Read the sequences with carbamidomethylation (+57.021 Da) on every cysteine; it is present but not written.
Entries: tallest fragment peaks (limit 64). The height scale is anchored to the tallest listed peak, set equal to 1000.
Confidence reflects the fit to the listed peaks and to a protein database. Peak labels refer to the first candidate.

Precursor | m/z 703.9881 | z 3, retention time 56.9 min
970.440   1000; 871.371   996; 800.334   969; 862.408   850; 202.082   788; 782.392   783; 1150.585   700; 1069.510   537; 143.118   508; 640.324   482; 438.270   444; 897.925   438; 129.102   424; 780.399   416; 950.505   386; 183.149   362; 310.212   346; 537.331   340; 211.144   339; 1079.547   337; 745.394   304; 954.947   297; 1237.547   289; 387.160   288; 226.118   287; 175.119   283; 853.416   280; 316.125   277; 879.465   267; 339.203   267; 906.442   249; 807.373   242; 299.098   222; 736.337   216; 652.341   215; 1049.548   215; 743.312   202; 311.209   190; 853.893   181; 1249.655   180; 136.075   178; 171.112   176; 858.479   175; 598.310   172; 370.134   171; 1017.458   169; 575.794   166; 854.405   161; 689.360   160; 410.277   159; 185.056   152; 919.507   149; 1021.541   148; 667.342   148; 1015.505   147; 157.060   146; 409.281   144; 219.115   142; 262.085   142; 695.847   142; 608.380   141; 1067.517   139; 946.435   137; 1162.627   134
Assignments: [(175.12, "y1"), (652.34, "y5"), (780.40, "y6"), (879.47, "y7"), (950.51, "y8"), (1079.55, "y9"), (1150.59, "y10"), (575.79, "y10++"), (1249.66, "y11"), (689.36, "y12++"), (782.39, "y14++"), (862.41, "y15++"), (897.93, "y16++"), (954.95, "y17++"), (202.08, "b2"), (316.13, "b3"), (387.16, "b4"), (853.89, "y15-NH3++"), (946.44, "y17-NH3++"), (185.06, "b2-NH3"), (299.10, "b3-NH3"), (370.13, "b4-NH3"), (143.12, "int(VA-CO)"), (171.11, "int(VA)"), (136.08, "immonium Y")]
Proposed peptide: SNNACGEQVAEAVQDAYKR (99%)
Mods: only the fixed ones
Formula: C85H136N28O33S
Calculated monoisotopic mass: 2108.9545 Da
Precursor error: -5.7 ppm
Intensity explained: 43%
Bond coverage: 13 of 18
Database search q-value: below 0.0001
Probably co-isolated: GAPIVVAGGYGM[Oxidation]GSR (2+, m/z 704.36): b3 226.12, b4 339.20, b5 438.27, b7 608.38, y7 743.31, y8 800.33, y9 871.37, y10 970.44, y11 1069.51

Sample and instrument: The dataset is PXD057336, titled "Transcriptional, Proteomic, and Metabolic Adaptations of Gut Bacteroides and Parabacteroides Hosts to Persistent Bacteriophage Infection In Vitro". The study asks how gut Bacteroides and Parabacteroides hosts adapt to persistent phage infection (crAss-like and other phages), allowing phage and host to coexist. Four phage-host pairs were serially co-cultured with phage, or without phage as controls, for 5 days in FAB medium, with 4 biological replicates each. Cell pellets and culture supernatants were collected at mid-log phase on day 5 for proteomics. Peptides were produced with trypsin as the protease. The spectra come from Orbitrap Exploris 480, and fragmentation was by HCD.